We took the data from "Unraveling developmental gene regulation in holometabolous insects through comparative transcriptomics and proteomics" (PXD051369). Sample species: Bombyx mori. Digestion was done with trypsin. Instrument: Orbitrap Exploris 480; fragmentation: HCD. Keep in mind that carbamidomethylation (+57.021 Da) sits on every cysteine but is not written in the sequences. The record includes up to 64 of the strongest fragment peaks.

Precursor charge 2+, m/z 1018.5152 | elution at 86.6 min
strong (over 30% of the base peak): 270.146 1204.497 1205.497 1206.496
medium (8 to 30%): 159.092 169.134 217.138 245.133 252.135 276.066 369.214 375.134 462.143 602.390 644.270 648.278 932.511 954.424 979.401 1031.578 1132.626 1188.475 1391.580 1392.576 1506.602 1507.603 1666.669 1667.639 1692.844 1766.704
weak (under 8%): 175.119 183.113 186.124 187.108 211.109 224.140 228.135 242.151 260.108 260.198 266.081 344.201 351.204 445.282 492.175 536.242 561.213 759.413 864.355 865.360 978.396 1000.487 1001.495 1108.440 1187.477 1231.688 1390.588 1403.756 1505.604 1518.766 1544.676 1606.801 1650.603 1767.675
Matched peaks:
260.198  y2
602.390  y6
932.511  y9
1031.578  y10
1132.626  y11
1231.688  y12
1403.756  y14
1518.766  y15
1692.844  y17
245.133  b2
344.201  b3
217.138  a2
Suggested sequence: LMVSSDGDVTVTNDGATILK 99%
Modifications: none
Formula: C85H146N22O33S
Explained intensity: 16%
Backbone bonds with an ion: 10 of 19
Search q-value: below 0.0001
Order taken from the database: L1-M2, G7-D8, T12-D14, G15-I18, L19-K20